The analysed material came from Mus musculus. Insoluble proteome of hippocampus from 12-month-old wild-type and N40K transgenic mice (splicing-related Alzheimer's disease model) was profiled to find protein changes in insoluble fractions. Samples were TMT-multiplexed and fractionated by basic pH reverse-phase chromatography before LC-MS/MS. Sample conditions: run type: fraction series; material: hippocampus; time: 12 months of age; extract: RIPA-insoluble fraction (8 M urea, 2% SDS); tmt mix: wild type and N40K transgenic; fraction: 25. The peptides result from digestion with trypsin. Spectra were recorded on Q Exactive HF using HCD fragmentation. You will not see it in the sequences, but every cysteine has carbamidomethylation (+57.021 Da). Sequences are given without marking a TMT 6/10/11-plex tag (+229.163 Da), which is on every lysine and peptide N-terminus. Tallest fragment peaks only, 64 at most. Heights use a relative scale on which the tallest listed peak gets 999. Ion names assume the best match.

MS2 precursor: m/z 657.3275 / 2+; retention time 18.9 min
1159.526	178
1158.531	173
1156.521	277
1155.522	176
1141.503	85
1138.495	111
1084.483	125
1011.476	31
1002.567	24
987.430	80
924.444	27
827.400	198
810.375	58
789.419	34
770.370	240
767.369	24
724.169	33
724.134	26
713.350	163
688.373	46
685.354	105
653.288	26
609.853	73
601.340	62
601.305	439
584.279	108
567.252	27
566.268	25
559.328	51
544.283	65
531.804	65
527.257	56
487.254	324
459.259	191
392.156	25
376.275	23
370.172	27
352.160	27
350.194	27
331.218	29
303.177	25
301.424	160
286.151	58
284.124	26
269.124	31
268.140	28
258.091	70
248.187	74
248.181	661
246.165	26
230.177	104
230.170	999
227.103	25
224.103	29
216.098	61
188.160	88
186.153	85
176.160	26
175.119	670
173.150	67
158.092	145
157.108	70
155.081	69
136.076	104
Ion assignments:
m/z 175.119: y1
m/z 303.177: y2
m/z 544.283: y5
m/z 601.305: y6
m/z 827.400: y8
m/z 987.430: y9
m/z 487.254: b2
m/z 713.350: b4
m/z 770.370: b5
m/z 924.444: b7
m/z 1011.476: b8
m/z 157.108: y1-H2O
m/z 158.092: y1-NH3
m/z 286.151: y2-NH3
m/z 527.257: y5-NH3
m/z 584.279: y6-NH3
m/z 810.375: y8-NH3
m/z 459.259: a2
m/z 685.354: a4
m/z 284.124: internal PEG
m/z 370.172: internal PGSQ
m/z 230.170: cleaved tag
Proposed sequence: PCPEGPGSQR - high
Modified residues: only the fixed ones; Chemical formula: C51[13C]4H89N16[15N]O18S; Theoretical neutral mass: 1312.6397 Da; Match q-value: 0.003; Species: Mus musculus; Neutral mass: 1312.640 Da